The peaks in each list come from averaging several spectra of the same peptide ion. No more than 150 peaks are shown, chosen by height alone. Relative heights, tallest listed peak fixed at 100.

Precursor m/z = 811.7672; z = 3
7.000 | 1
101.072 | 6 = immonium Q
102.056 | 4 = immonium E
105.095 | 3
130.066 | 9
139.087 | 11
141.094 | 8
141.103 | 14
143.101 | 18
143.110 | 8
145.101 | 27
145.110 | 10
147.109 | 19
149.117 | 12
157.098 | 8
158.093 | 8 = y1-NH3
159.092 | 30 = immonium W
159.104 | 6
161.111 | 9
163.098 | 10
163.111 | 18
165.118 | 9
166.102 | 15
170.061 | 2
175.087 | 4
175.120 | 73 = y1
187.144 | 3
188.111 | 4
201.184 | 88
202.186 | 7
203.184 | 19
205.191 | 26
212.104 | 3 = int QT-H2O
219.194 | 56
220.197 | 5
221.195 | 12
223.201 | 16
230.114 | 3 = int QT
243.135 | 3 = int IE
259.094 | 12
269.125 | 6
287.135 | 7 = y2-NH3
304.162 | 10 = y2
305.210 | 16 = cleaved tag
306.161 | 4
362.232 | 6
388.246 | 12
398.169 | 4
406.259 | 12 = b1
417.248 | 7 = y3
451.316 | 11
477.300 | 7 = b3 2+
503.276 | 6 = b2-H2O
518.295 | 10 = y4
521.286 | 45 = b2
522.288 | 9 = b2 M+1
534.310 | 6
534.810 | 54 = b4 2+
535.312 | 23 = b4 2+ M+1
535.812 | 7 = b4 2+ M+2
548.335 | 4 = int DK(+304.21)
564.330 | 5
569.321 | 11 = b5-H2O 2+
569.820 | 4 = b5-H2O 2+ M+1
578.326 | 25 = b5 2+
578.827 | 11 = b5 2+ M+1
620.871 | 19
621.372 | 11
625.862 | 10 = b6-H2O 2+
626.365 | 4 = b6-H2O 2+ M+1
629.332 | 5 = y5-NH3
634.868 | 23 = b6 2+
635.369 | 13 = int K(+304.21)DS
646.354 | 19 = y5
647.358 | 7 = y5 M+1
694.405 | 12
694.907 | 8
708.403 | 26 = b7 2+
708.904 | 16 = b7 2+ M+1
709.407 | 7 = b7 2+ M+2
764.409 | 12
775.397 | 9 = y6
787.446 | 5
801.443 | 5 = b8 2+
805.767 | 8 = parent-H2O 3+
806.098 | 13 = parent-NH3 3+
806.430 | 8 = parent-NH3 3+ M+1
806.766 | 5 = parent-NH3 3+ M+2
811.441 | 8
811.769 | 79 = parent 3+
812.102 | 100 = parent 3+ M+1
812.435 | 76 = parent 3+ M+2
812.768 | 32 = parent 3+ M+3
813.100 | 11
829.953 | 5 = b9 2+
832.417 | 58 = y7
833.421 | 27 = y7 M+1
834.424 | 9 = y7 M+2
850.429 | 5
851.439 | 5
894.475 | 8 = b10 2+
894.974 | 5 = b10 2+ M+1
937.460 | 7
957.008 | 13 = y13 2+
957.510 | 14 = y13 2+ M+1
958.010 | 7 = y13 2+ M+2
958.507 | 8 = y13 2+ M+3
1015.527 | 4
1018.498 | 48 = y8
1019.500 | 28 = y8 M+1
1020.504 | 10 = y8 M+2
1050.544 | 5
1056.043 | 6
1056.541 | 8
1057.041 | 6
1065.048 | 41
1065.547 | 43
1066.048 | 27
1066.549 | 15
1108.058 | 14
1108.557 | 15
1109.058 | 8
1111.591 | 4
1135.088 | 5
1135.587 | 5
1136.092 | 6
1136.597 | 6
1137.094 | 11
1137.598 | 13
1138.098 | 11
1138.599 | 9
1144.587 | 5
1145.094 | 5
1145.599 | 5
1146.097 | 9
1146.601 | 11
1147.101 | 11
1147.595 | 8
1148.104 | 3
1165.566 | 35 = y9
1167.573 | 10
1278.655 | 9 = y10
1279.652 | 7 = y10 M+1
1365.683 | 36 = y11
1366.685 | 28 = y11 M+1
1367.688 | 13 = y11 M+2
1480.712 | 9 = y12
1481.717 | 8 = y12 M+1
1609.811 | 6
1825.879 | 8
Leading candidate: (+304.21)-TDK(+304.21)DSLFWGEQTIER
P(correct): 0.99
PTMs: an iTRAQ 8-plex tag on the N-terminus and an iTRAQ 8-plex tag on K3; Share of listed intensity explained: 56%; Protein: Uncharacterized protein YccJ (yccJ, P0AB14); Location: 58-72; Species: Escherichia coli; Order taken from the database: none

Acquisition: Sample source (organism): Escherichia coli. Note that fragmentation was by HCD.